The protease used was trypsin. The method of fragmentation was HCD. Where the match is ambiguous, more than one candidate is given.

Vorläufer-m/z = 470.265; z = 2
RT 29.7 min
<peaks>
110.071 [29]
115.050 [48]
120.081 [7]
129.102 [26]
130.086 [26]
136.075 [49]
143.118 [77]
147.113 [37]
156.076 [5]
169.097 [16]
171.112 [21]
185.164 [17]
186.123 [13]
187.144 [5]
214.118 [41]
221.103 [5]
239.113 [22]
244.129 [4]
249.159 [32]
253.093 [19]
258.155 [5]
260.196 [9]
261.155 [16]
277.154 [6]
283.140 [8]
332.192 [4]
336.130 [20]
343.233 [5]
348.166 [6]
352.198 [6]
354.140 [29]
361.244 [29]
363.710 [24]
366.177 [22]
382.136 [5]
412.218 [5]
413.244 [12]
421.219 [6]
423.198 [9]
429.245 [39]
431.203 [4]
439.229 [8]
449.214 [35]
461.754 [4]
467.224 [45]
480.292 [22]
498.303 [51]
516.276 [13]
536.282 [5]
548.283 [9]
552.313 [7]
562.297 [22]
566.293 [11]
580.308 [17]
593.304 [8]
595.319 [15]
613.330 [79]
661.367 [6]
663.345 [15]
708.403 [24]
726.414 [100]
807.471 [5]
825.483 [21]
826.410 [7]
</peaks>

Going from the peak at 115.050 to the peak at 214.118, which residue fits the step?
The peaks are 99.068 apart, matching valine (V) with residue mass 99.068.

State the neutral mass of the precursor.
938.515 Da; that is (m/z − 1.00728) times 2.

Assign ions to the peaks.
147.11 (y1), 260.20 (y2), 361.24 (y3), 498.30 (y4), 613.33 (y5), 726.41 (y6), 363.71 (y6^2+), 825.48 (y7), 413.24 (y7^2+), 115.05 (b1), 214.12 (b2), 129.10 (y1-18), 130.09 (y1-17), 343.23 (y3-18), 480.29 (y4-18), 595.32 (y5-18), 708.40 (y6-18), 807.47 (y7-18), 186.12 (a2), 461.75 (precursor-17^2+), 221.10 (HT-18 internal), 239.11 (HT internal), 253.09 (DH internal), 336.13 (DHT-18 internal), 352.20 (HTI internal), 354.14 (DHT internal), 366.18 (IDH internal), 467.22 (IDHT internal), 110.07 (immonium H)

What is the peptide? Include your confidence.
  [Carbamyl]-AVIDHTIK [0.99]

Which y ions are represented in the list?
y1, y2, y3, y4, y5, y6 and y7.

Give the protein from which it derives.
Peroxisomal bifunctional enzyme (EHHADH, Q08426), residues 39 to 46.